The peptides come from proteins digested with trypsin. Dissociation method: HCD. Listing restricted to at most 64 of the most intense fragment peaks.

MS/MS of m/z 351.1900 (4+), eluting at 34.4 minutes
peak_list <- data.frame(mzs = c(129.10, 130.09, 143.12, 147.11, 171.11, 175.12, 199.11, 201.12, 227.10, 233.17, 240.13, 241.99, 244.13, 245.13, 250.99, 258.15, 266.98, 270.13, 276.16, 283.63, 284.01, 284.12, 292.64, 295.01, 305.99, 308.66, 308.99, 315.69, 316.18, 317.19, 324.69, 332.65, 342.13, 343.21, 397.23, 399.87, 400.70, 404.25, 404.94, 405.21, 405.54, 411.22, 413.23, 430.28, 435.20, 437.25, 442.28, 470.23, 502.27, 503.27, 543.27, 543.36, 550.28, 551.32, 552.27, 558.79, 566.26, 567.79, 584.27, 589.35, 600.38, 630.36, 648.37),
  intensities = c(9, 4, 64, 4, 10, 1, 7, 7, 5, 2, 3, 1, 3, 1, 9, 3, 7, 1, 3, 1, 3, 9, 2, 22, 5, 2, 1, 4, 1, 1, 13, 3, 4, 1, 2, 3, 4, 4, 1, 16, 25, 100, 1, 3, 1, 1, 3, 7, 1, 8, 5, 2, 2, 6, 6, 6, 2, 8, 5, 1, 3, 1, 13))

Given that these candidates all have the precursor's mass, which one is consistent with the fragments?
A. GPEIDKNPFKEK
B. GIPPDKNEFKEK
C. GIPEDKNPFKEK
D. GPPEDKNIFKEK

It's C: GIPEDKNPFKEK. Matched fragment ions of the b and y series: 8 for A, 7 for B, 10 for C and 4 for D.

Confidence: 0.99
Annotation: 147.11 is y1; 276.16 is y2; 404.25 is y3; 551.32 is y4; 648.37 is y5; 324.69 is y5 2+; 503.27 is y8 2+; 567.79 is y9 2+; 411.22 is y10 3+; 308.66 is y10 4+; 171.11 is b2; 129.10 is y1-H2O; 130.09 is y1-NH3; 258.15 is y2-H2O; 630.36 is y5-H2O; 315.69 is y5-H2O 2+; 437.25 is y7-NH3 2+; 558.79 is y9-H2O 2+; 143.12 is a2; 199.11 is PE-CO internal; 227.10 is PE internal; 244.13 is DK internal; 245.13 is PF internal; 342.13 is PED internal; 405.21 is FKE internal; 502.27 is PFKE internal; 584.27 is PEDKN internal